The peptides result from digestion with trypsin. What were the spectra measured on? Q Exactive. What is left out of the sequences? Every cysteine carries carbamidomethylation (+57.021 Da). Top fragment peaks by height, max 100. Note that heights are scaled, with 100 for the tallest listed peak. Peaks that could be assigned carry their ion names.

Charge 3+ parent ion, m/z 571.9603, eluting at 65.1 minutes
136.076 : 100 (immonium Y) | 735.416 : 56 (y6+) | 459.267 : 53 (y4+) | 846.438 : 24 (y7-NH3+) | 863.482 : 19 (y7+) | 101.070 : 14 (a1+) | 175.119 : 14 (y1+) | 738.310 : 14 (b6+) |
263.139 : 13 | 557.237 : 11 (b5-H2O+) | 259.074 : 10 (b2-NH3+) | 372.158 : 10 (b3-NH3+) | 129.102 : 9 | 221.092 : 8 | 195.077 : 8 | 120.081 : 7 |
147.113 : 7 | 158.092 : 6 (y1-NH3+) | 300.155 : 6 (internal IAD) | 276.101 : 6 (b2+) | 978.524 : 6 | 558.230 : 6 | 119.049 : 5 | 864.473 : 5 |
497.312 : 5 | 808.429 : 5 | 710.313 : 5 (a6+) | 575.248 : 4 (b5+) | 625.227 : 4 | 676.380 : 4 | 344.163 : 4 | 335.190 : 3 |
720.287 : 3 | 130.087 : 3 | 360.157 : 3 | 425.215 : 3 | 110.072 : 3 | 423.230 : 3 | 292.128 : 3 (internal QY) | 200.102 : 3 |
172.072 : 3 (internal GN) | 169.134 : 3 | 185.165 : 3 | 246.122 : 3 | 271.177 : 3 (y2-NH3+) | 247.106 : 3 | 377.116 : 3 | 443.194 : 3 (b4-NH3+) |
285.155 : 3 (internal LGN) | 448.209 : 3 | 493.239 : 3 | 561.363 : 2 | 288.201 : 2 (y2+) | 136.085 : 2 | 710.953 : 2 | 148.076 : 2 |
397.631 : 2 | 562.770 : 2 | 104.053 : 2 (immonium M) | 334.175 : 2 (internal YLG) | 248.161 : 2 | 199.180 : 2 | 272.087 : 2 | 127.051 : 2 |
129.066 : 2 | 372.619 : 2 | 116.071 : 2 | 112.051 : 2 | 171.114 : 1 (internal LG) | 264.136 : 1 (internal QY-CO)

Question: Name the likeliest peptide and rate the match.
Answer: QM[+15.9949]IADYIQYLGNLR
Certainty: 99%